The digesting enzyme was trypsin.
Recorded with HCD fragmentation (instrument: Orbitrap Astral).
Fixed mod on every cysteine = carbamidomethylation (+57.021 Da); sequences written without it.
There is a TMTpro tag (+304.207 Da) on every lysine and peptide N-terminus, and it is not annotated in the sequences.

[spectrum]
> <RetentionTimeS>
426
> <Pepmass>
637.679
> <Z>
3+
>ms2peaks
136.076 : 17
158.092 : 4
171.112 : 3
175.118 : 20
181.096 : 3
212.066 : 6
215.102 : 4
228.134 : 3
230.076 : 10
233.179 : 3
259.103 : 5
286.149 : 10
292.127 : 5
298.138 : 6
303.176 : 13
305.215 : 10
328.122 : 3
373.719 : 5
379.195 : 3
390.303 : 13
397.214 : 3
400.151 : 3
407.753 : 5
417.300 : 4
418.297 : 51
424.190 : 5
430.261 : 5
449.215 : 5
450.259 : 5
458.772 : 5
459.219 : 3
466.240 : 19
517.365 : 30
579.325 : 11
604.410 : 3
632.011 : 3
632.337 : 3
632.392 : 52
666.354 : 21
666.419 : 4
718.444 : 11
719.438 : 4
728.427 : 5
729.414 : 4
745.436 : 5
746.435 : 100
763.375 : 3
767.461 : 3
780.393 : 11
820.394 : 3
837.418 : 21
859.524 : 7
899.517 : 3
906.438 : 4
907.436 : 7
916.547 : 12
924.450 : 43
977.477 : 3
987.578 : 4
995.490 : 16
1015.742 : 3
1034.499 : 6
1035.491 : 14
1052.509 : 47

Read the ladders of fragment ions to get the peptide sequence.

A precursor at m/z 637.679 with charge 3+ means a neutral mass of 1910.015 Da.

Take water plus a proton (19.018) as the start and read the y series from the C-terminus:
y1 175.118: +156.100 = R
y2 303.176: +128.058 = Q
y3 466.240: +163.064 = Y
y4 579.325: +113.085 = L/I
y5 666.354: +87.029 = S
y6 780.393: +114.039 = N
y7 837.418: +57.025 = G
y8 924.450: +87.032 = S
y9 995.490: +71.040 = A
y10 1052.509: +57.019 = G
Subtracting the last y ion from MH+: 858.51 = an open gap

The b ions, taken from the N-terminus, build up from a proton (1.007):
b1 418.297: +417.290 = L/I with the terminal +304.21
b2 517.365: +99.068 = V
b3 632.392: +115.027 = D
b4 746.435: +114.043 = N
b5 859.524: +113.089 = L/I
b6 916.547: +57.023 = G
b7 987.578: +71.031 = A

Match = IVDNLGASGNSLYQR, mass (calc.) = 1910.018 Da. Caveat: nothing in these steps tells L from I.

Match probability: 99%
Peak labels: 136.076 = imm. Y, 158.092 = y1-NH3, 171.112 = internal LG, 175.118 = y1, 215.102 = internal VD, 228.134 = internal NL, 230.076 = internal DN, 259.103 = internal SGN, 286.149 = y2-NH3, 292.127 = internal YQ, 303.176 = y2, 305.215 = tag ion, 390.303 = a1, 418.297 = b1, 449.215 = y3-NH3, 466.240 = y3, 517.365 = b2, 579.325 = y4, 632.392 = b3, 666.354 = y5, 718.444 = a4, 728.427 = b4-H2O, 729.414 = b4-NH3, 746.435 = b4, 763.375 = y6-NH3, 780.393 = y6, 820.394 = y7-NH3, 837.418 = y7, 859.524 = b5, 899.517 = b6-NH3, 906.438 = y8-H2O, 916.547 = b6, 924.450 = y8, 977.477 = y9-H2O, 987.578 = b7, 995.490 = y9, 1034.499 = y10-H2O, 1035.491 = y10-NH3, 1052.509 = y10